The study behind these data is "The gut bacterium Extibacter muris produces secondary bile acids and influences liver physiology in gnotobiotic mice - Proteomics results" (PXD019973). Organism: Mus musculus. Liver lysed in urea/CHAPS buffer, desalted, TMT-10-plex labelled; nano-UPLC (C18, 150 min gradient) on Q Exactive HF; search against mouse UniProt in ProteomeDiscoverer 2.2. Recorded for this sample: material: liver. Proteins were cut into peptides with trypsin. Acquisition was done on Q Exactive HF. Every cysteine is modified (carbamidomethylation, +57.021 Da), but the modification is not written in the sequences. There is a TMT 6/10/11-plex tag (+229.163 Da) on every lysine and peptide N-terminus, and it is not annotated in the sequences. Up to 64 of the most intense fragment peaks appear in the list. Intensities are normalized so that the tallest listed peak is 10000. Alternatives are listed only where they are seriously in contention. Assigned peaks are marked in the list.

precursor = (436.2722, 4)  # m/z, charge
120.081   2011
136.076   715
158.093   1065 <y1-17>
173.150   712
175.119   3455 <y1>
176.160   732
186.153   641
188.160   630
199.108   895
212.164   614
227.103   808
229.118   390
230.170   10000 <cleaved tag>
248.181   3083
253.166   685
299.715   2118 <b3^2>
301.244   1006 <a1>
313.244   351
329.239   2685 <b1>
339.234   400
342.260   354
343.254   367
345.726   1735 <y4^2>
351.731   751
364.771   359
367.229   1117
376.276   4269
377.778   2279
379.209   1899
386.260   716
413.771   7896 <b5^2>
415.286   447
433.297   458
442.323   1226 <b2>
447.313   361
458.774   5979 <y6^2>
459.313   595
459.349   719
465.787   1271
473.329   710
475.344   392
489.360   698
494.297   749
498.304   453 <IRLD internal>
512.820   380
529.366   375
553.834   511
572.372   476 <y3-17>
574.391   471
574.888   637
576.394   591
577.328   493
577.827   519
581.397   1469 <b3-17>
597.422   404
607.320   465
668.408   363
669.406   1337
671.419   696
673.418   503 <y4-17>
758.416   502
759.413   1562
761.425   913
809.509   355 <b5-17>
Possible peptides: {"VIRLDPETGKR": "very high, 99%"}
PTMs: only the fixed ones
Chemical formula: C71[13C]8H138N20[15N]2O21
Calculated mass: 1741.0616 Da
Intensity explained: 49%
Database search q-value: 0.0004
From protein: Regucalcin (Rgn, Q64374)
Stretches of unproven order: L4-D5, P6-E7, T8-K10